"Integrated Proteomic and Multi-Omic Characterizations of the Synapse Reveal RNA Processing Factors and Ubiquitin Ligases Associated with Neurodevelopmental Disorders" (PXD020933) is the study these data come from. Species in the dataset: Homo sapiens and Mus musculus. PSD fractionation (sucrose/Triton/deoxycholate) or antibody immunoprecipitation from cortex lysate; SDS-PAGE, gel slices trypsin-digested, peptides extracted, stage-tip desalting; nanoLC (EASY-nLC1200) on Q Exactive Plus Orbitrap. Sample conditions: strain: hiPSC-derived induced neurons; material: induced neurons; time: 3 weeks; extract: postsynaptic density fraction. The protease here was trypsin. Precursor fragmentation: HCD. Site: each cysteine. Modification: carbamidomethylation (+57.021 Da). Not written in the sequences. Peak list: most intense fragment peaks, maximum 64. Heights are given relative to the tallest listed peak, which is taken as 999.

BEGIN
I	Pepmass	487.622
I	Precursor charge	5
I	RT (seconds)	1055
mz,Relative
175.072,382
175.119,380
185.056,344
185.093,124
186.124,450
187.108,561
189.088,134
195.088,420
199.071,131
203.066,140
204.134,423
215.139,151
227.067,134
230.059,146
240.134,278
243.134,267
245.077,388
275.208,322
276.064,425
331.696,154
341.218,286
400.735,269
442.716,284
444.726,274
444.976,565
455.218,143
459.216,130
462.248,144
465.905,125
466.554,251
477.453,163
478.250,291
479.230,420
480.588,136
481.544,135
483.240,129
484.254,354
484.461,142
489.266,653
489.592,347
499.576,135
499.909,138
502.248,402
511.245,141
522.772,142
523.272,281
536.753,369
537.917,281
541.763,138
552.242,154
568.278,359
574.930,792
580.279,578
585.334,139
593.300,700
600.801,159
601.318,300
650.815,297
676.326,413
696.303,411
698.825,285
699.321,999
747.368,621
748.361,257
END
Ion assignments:
y5 585.334
y7(2+) 400.735
y9(2+) 522.772
y10(2+) 580.279
b2 195.088
b5 502.248
b10(2+) 552.242
What it could be:
* GHVAHLEDDEGDDDESKHSTLK: highly likely, 90%
Modified residues: none
Chemical formula: C99H152N30O42